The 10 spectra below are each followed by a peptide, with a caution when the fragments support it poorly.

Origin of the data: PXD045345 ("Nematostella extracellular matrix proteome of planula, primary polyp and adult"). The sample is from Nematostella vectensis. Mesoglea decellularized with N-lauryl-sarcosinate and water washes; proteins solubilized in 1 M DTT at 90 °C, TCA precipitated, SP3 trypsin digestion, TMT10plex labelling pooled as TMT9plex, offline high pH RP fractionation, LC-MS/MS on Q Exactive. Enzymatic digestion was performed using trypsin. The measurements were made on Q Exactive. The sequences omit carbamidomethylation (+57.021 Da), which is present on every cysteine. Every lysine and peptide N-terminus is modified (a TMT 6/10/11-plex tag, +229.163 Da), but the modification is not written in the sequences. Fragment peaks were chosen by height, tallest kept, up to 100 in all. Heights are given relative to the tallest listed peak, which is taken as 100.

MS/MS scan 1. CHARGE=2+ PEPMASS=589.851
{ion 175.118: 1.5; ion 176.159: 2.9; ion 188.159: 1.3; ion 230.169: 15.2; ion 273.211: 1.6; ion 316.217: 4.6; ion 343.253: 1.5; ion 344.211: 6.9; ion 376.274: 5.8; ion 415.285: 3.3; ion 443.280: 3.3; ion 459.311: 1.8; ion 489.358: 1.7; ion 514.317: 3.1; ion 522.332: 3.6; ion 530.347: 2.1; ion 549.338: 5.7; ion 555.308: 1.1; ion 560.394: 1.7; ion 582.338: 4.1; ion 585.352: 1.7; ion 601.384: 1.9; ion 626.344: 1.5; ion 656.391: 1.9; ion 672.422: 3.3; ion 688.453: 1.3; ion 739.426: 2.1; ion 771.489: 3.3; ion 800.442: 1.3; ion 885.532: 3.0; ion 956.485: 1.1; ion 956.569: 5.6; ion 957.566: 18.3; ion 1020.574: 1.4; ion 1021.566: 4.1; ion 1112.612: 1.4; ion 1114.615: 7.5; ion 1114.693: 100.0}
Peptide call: NVAAMSK (55%)
Annotated peaks:
mz,ion
230.169,cleaved tag
316.217,a1
344.211,b1
376.274,y1
415.285,a2
443.280,b2
514.317,b3
585.352,b4

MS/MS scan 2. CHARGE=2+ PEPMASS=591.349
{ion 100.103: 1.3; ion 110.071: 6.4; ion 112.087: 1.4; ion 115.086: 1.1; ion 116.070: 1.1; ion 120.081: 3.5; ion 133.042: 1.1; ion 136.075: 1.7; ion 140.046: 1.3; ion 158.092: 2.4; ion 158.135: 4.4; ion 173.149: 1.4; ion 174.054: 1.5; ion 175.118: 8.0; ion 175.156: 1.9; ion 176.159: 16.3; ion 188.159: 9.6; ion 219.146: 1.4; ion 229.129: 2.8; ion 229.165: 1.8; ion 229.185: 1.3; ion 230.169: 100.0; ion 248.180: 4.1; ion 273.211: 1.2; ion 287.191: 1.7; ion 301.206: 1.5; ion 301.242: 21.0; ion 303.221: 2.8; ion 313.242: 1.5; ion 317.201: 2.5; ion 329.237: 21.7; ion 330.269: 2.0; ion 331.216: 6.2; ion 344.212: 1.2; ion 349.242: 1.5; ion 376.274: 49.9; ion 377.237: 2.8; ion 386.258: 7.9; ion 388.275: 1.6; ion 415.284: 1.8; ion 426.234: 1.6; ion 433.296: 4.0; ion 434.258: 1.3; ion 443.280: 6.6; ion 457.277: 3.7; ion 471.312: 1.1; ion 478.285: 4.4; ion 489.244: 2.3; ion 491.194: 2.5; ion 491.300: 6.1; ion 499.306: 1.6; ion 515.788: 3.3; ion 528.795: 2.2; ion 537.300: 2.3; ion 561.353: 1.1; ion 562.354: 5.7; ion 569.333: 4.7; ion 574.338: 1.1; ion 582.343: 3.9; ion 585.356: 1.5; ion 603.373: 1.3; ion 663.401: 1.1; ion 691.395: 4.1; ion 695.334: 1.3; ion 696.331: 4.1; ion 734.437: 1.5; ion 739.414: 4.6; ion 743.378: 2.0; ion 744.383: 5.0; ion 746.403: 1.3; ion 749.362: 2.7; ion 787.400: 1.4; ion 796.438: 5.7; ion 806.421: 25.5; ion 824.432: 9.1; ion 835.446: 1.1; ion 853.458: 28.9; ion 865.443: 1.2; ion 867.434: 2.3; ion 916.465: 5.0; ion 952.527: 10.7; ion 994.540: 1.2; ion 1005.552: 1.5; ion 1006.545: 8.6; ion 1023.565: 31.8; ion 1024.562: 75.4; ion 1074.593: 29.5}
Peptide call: VGGFTDK (60%)
Annotated peaks:
mz,ion
120.081,immonium F
230.169,cleaved tag
301.242,a1
329.237,b1
376.274,y1
386.258,b2
415.284,a3
443.280,b3
491.300,y2
574.338,y3-H2O
582.343,parent-H2O^2+
663.401,a5
691.395,b5
739.414,y4
796.438,y5
806.421,b6
835.446,y6-H2O
853.458,y6

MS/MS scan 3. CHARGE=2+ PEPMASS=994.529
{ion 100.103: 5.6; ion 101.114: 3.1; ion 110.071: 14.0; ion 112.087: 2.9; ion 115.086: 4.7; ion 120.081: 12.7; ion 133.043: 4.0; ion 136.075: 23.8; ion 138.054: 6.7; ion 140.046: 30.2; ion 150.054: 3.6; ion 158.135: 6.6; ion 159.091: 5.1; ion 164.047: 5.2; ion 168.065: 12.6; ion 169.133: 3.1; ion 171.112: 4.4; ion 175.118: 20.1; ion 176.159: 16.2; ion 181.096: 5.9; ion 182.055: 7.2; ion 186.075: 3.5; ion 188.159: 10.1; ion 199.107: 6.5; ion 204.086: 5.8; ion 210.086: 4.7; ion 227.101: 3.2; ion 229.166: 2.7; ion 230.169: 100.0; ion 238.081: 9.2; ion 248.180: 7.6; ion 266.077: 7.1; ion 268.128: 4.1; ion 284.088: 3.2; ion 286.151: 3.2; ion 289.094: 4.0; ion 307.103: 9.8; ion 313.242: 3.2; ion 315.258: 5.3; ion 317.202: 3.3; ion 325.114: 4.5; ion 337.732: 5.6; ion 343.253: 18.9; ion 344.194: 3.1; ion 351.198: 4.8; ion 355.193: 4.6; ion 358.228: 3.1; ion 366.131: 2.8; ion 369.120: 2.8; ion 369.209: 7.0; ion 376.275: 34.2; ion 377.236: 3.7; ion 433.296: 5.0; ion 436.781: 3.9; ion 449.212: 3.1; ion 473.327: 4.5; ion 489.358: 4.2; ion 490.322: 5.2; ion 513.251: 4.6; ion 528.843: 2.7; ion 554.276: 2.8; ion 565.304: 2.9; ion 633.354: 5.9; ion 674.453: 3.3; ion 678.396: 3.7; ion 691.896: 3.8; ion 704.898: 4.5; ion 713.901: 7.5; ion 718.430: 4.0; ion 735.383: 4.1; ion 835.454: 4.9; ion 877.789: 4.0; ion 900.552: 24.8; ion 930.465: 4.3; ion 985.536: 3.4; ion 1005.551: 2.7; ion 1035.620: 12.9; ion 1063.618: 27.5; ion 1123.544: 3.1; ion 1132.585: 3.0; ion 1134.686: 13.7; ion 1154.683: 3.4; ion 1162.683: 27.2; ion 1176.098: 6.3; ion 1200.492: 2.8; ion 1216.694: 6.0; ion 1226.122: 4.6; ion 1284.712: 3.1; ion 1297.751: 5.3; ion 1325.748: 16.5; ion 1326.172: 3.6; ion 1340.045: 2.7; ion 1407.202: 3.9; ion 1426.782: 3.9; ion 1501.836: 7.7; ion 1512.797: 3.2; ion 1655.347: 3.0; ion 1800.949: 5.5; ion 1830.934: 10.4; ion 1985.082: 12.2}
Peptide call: no reliable match

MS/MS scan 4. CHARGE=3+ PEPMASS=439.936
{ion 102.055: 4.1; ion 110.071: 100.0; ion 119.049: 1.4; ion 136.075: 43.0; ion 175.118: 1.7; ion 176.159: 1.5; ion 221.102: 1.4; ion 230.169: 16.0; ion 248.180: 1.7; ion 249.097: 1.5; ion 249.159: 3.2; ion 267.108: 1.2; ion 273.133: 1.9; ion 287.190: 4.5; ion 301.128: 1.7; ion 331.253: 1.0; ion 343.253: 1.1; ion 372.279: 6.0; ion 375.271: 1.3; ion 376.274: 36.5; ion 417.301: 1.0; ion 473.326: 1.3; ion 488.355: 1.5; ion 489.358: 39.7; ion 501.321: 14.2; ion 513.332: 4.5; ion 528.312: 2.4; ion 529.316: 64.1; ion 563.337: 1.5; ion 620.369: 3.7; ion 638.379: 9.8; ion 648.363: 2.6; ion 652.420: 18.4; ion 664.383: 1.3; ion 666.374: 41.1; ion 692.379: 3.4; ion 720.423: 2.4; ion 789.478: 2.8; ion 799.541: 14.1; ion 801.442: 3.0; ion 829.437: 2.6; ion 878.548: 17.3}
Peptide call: GLEHYLK (85%)
Calculated monoisotopic mass: 1316.7858 Da; Explained intensity: 86%
Annotated peaks:
mz,ion
102.055,immonium E
110.071,immonium H
136.075,immonium Y
230.169,cleaved tag
249.097,internal EH-H2O
267.108,internal EH
273.133,internal HY-CO
287.190,b1
301.128,internal HY
372.279,a2
376.274,y1
489.358,y2
501.321,a3
529.316,b3
638.379,a4
648.363,b4-H2O
652.420,y3
666.374,b4
789.478,y4
801.442,a5
829.437,b5

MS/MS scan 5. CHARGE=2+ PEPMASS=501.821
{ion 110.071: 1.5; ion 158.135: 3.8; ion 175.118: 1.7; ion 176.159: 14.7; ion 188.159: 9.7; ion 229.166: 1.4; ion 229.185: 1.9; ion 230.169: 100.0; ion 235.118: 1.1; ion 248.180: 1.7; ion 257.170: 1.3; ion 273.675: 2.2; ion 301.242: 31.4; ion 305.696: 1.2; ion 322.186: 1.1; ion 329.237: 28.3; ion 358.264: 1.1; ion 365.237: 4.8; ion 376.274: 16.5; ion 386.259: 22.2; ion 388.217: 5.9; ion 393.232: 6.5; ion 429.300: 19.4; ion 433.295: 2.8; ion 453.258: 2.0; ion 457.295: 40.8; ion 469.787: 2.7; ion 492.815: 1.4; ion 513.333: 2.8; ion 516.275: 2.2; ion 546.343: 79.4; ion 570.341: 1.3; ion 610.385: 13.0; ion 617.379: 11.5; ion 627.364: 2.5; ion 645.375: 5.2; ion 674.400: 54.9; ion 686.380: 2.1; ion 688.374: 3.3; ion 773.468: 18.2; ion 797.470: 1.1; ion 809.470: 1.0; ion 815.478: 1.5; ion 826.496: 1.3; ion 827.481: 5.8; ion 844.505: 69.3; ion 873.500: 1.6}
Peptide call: unidentified

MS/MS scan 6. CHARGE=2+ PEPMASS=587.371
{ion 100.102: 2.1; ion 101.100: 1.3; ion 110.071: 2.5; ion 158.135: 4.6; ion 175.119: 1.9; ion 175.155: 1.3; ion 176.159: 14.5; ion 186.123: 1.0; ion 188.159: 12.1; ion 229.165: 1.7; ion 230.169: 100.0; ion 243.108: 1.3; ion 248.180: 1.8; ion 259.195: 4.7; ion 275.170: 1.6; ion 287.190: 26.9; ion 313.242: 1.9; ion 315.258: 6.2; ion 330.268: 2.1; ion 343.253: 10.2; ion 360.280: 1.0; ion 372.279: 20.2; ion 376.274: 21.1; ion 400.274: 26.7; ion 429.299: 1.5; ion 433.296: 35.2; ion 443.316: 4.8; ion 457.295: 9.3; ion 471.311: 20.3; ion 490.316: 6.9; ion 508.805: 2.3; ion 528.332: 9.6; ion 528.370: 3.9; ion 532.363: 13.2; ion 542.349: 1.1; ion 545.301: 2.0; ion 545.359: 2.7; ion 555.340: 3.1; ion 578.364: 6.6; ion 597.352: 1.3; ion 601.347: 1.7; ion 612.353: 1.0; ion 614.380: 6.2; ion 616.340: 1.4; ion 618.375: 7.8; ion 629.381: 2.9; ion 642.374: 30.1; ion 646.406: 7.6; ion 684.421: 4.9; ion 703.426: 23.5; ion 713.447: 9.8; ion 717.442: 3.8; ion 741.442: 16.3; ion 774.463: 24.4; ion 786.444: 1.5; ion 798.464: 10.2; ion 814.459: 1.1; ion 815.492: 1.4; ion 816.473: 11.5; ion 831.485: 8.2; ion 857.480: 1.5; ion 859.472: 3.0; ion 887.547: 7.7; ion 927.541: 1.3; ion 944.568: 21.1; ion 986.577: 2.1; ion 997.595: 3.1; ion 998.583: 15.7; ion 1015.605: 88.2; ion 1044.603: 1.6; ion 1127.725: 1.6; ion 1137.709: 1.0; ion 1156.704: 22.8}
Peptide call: LNANVGK (30%); LNANGVK (30%)
The peaks leave doubt about the order of one residue pair.
Annotated peaks, assuming the first:
mz,ion
230.169,cleaved tag
315.258,a1
343.253,b1
376.274,y1
429.299,a2
433.296,y2
457.295,b2
528.332,b3
532.363,y3
578.364,parent-H2O^2+
614.380,a4
629.381,y4-NH3
642.374,b4
646.406,y4
713.447,a5
717.442,y5
741.442,b5
798.464,b6
814.459,y6-NH3
831.485,y6

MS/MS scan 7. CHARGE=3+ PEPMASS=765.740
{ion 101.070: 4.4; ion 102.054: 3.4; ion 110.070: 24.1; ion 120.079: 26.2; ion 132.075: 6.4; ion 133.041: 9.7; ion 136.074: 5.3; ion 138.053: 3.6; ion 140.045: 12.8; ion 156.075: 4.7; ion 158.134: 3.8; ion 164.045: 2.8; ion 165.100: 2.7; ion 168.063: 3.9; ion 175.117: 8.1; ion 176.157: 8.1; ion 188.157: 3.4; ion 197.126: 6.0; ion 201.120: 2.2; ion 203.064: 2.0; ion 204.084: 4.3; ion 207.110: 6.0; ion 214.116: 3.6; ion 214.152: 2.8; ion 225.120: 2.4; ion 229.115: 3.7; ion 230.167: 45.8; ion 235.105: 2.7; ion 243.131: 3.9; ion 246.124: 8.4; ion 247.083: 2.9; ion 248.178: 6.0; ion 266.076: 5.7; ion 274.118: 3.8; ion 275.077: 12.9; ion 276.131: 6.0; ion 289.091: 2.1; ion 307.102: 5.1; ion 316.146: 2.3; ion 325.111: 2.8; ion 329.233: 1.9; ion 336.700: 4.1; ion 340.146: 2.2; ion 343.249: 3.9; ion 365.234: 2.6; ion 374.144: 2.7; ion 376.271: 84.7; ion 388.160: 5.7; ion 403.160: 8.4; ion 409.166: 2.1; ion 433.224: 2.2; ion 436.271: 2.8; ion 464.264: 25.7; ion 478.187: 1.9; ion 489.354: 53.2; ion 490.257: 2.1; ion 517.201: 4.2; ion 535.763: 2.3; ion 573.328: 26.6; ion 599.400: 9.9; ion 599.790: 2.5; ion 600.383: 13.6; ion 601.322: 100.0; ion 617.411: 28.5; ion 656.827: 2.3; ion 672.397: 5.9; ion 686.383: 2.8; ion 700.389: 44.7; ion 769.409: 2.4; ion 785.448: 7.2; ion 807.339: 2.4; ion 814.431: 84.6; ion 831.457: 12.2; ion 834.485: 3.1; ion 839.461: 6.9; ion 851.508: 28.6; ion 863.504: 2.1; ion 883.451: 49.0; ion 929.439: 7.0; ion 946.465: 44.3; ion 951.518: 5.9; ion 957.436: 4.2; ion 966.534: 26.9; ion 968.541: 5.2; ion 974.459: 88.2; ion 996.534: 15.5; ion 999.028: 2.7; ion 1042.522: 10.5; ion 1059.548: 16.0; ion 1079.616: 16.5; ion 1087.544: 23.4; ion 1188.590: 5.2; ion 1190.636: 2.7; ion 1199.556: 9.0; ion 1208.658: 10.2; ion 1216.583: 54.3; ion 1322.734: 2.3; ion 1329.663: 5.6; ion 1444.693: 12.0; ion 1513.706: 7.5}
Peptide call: YAHVNCLELDSFQIK (99%)
Calculated monoisotopic mass: 2294.2135 Da; Explained intensity: 81%
Annotated peaks:
mz,ion
101.070,immonium Q
102.054,immonium E
110.070,immonium H
120.079,immonium F
133.041,immonium C(cam)
136.074,immonium Y
201.120,internal LD-CO
203.064,internal DS
207.110,internal SF-CO
214.116,internal VN
225.120,internal LE-H2O
229.115,internal LD
230.167,cleaved tag
235.105,internal SF
243.131,internal LE
246.124,internal CL-CO
247.083,internal NC-CO
274.118,internal CL
275.077,internal NC
276.131,internal FQ
316.146,internal LDS
365.234,a1
374.144,internal VNC
376.271,y1
388.160,internal NCL
403.160,internal CLE
436.271,a2
464.264,b2
478.187,internal DSFQ
489.354,y2
517.201,internal NCLE
535.763,b7-NH3^2+
573.328,a3
599.400,y3-H2O
599.790,b8-H2O^2+
600.383,y3-NH3
601.322,b3
617.411,y3
656.827,b9-NH3^2+
672.397,a4
700.389,b4
814.431,b5
834.485,y5-NH3
851.508,y5
946.465,a6
957.436,b6-NH3
966.534,y6
974.459,b6
1059.548,a7
1079.616,y7
1087.544,b7
1188.590,a8
1199.556,b8-NH3
1208.658,y8
1216.583,b8
1329.663,b9
1444.693,b10
1513.706,b11-H2O

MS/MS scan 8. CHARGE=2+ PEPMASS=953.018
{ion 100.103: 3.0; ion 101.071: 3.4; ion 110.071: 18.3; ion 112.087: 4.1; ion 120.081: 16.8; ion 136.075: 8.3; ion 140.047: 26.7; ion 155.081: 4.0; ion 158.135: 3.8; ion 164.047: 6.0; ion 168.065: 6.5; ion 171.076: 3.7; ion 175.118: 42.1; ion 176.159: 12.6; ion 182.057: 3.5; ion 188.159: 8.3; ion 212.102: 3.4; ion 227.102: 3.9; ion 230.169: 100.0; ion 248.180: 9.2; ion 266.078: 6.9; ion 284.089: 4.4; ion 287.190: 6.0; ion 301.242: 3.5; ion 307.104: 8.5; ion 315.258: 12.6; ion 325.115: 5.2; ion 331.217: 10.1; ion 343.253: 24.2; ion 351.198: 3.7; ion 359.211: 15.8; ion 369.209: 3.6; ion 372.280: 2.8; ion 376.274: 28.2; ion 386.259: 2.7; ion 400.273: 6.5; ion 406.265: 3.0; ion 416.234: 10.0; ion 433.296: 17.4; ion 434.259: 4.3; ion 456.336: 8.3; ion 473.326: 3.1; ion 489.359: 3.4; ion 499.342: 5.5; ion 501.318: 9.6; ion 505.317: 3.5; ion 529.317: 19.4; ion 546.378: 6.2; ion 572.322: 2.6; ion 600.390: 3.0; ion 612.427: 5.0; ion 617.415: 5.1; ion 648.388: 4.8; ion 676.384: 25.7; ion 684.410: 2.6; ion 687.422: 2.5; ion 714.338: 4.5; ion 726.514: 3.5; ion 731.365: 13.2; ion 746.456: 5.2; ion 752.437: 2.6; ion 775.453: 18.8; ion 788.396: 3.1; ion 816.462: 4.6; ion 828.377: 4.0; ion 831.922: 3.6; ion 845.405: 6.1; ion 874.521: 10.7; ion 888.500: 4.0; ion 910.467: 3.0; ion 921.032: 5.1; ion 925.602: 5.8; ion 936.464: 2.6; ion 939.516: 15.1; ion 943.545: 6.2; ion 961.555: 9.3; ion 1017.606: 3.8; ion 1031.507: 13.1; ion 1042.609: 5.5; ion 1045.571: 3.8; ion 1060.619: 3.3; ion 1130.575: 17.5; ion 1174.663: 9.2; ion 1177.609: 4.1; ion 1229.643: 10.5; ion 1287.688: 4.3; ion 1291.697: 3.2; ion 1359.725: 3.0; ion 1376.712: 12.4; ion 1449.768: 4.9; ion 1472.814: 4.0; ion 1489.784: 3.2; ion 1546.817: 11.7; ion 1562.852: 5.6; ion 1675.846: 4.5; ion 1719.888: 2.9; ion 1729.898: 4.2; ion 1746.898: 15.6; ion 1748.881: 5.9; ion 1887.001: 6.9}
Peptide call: EGLFVVSVNPGSLSDR (99%)
Calculated monoisotopic mass: 1904.0206 Da; Explained intensity: 48%
Annotated peaks:
mz,ion
112.087,immonium R-NH3
120.081,immonium F
175.118,y1
230.169,cleaved tag
331.217,a1
359.211,b1
416.234,b2
501.318,a3
529.317,b3
648.388,a4
676.384,b4
714.338,y7-NH3
731.365,y7
775.453,b5
828.377,y8-NH3
845.405,y8
874.521,b6
943.545,b7-H2O
961.555,b7
1031.507,y10
1042.609,b8-H2O
1060.619,b8
1130.575,y11
1174.663,b9
1229.643,y12
1376.712,y13
1489.784,y14
1546.817,y15

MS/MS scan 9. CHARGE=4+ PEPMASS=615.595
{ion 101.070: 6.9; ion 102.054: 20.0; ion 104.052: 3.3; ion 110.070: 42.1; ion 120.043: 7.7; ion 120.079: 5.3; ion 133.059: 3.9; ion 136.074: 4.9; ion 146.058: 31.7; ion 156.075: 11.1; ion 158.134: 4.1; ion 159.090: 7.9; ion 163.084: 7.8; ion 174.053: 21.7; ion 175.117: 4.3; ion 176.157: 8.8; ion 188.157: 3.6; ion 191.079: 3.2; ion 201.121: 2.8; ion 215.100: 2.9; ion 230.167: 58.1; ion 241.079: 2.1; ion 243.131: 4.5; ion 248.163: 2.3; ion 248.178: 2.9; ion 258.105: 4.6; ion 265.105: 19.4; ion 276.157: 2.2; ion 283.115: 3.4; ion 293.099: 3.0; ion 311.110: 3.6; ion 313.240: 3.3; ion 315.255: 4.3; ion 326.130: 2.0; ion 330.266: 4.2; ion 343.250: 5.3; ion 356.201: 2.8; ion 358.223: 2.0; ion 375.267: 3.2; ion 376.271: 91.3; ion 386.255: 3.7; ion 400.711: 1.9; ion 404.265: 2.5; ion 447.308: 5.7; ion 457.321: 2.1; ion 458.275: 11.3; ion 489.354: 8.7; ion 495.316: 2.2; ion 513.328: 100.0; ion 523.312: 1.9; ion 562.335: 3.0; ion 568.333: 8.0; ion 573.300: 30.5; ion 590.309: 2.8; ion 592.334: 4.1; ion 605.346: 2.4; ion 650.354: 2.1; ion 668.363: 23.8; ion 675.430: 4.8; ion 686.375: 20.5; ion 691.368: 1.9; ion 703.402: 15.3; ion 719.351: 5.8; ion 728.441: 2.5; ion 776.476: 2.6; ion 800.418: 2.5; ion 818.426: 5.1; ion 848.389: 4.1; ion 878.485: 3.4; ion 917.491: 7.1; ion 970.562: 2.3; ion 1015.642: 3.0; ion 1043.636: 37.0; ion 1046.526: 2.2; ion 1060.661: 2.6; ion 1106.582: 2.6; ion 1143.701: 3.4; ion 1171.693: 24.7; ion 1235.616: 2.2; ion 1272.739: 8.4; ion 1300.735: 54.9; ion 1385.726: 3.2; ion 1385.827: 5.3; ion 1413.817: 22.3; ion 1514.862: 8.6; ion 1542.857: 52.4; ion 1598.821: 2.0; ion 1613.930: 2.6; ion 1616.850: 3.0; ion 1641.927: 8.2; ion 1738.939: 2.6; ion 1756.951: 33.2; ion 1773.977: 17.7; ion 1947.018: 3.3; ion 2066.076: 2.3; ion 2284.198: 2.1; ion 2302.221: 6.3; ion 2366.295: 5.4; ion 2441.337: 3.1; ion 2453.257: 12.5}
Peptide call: no confident match

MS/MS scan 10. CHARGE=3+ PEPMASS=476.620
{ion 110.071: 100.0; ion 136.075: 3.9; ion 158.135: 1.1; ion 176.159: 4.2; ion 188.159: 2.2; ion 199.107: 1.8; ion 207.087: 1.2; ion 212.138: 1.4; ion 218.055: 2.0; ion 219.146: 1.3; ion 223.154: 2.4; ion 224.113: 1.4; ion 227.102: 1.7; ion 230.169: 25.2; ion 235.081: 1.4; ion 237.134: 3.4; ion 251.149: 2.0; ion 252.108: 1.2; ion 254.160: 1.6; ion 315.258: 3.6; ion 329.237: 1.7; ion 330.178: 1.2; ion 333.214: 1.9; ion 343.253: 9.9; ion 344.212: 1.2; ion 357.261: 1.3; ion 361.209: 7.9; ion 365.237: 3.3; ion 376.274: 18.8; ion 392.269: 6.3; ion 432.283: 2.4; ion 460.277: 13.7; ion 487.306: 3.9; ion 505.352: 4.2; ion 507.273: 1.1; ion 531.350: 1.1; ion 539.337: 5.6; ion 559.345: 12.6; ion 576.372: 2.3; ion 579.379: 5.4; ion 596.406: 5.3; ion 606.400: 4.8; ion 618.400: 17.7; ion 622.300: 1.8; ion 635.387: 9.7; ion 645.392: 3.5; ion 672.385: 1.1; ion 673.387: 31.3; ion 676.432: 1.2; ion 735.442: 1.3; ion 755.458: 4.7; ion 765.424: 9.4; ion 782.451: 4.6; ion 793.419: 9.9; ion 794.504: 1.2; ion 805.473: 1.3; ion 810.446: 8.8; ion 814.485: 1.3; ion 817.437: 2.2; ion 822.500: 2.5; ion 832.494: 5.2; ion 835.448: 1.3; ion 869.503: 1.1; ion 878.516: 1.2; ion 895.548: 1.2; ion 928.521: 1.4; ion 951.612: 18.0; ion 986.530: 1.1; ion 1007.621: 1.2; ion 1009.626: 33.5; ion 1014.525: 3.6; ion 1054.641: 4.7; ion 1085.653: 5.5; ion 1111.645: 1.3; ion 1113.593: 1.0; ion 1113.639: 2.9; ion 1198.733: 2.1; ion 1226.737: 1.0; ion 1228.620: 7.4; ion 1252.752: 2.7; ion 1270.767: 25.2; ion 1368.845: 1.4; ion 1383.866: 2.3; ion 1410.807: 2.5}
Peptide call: MVVNHLEK (90%)
Calculated monoisotopic mass: 1426.8372 Da; Explained intensity: 53%
Annotated peaks:
mz,ion
110.071,immonium H
223.154,internal HL-CO
224.113,internal NH-CO
230.169,cleaved tag
251.149,internal HL
252.108,internal NH
333.214,a1
361.209,b1
376.274,y1
432.283,a2
460.277,b2
487.306,y2-H2O
531.350,a3
559.345,b3
618.400,y3
645.392,a4
673.387,b4
755.458,y4
782.451,a5
793.419,b5-NH3
810.446,b5
869.503,y5